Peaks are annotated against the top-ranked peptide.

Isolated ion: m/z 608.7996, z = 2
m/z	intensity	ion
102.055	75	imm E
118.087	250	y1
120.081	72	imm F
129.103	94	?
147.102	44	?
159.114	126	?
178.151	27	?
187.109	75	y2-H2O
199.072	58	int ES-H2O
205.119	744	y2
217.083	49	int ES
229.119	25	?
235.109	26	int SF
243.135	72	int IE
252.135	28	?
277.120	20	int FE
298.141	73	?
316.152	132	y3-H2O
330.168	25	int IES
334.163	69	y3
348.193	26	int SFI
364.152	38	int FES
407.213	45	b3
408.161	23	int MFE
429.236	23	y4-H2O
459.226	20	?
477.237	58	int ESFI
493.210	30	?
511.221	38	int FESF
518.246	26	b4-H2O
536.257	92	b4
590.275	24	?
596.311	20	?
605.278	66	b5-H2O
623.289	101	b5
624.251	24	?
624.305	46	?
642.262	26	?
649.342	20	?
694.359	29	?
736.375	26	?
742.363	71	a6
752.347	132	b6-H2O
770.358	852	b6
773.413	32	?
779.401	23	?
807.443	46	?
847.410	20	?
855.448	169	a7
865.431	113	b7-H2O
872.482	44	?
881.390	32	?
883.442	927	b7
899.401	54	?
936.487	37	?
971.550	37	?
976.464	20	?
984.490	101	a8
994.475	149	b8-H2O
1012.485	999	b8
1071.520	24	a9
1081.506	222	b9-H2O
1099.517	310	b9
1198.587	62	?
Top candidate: KMFESFIESV
Conf.: 99%
Mass error: +0.1 ppm
Share of listed intensity explained: 85%
Protein: cAMP-dependent protein kinase type II-alpha regulatory subunit (PRKAR2A, P13861)
Protein positions: 250-259
Taxon: Homo sapiens
Stretches of unproven order: K1-F3

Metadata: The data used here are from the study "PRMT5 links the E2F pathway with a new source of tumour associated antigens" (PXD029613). In terms of species, the sample is from Homo sapiens. The sample: strain: HCT116; material: colon cancer cells. Keep in mind that nobody digested this sample with a protease before measuring it. Acquisition instrument: Orbitrap Fusion Lumos.